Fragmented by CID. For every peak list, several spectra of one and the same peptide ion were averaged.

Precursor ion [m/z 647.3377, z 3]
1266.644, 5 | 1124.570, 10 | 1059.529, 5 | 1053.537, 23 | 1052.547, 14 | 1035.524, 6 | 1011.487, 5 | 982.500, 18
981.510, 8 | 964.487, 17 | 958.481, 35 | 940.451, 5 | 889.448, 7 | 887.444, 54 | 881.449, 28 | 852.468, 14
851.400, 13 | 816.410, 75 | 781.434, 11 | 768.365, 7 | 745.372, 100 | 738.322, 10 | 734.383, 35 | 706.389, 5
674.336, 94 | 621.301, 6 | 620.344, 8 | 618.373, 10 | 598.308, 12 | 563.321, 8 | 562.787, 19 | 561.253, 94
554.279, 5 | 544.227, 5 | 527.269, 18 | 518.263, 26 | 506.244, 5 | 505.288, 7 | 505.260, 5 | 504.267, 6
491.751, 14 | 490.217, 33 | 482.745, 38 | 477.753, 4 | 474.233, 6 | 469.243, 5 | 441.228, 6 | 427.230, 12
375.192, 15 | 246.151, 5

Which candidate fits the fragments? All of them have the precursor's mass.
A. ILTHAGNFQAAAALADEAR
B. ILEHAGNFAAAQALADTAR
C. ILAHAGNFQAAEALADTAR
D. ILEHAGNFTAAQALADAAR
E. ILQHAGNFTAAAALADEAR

Result: E, ILQHAGNFTAAAALADEAR. b and y ions matched in the spectrum: 17 for A, 1 for B, 2 for C, 1 for D and 23 for E.

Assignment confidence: very strong, 99%
Labelled peaks: {"246.151": "y2", "375.192": "y3", "441.228": "b8(2+)", "482.745": "b9-18(2+)", "490.217": "y4", "491.751": "b9(2+)", "518.263": "b10-18(2+)", "527.269": "b10(2+)", "544.227": "y5-17", "554.279": "b11-17(2+)", "561.253": "y5", "562.787": "b11(2+)", "563.321": "b5", "598.308": "b12(2+)", "620.344": "b6", "674.336": "y6", "706.389": "a7", "734.383": "b7", "745.372": "y7", "816.410": "y8", "881.449": "b8", "887.444": "y9", "958.481": "y10", "964.487": "b9-18", "982.500": "b9", "1035.524": "b10-18", "1053.537": "b10", "1059.529": "y11", "1124.570": "b11", "1266.644": "b13"}